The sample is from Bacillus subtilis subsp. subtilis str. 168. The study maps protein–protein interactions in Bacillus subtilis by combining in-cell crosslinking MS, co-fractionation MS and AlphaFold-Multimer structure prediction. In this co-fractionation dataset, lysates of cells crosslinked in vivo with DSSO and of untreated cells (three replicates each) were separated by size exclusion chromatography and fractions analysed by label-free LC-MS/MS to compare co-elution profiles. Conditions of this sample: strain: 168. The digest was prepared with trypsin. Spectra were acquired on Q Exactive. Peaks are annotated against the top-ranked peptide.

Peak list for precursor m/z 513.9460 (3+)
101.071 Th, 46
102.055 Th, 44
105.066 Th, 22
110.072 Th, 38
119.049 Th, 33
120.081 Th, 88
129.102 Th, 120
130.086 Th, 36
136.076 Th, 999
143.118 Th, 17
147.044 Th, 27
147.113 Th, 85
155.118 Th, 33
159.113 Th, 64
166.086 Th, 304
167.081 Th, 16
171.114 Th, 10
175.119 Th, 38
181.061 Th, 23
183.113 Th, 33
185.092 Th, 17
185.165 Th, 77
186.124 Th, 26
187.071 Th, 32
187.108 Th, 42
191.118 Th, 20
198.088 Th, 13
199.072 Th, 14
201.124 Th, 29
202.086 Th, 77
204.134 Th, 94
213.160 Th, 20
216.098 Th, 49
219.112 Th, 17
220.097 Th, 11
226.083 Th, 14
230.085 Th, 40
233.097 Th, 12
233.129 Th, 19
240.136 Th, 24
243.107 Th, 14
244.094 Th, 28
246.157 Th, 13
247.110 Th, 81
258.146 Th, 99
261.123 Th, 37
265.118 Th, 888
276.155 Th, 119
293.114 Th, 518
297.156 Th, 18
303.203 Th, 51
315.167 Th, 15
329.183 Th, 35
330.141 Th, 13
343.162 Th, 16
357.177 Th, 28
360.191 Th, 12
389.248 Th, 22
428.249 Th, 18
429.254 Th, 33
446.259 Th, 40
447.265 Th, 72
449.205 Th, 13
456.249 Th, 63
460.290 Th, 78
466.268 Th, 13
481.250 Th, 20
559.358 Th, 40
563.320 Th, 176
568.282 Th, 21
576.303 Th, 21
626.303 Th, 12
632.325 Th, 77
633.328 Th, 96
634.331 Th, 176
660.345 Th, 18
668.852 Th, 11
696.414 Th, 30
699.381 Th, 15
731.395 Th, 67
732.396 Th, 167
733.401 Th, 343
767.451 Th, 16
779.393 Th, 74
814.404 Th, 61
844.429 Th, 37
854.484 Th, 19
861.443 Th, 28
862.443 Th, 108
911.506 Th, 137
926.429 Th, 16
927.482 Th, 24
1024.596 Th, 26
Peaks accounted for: y1 at 175.119; y2 at 246.157; y4 at 460.290; y5 at 559.358; y6 at 696.414; y7 at 767.451; y8 at 854.484; y9 at 911.506; y10 at 1024.596; b2 at 187.108; b3 at 315.167; b9 at 844.429; y13-NH3^2+ at 668.852; b3-H2O at 297.156; a2 at 159.113; imm. Q at 101.071; imm. H at 110.072
Rank 1: VSQNSLGSAHVTLAR
Est. probability: 90%
Close rivals: none
Chemical formula: C64H110N22O22
Mass error: -0.2 ppm
Share of listed intensity explained: 10%
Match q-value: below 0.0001
From protein: UPF0340 protein YwlG (ywlG, P39157)
Location: 150-164
Taxon: Bacillus subtilis
Observed mass: 1538.816 Da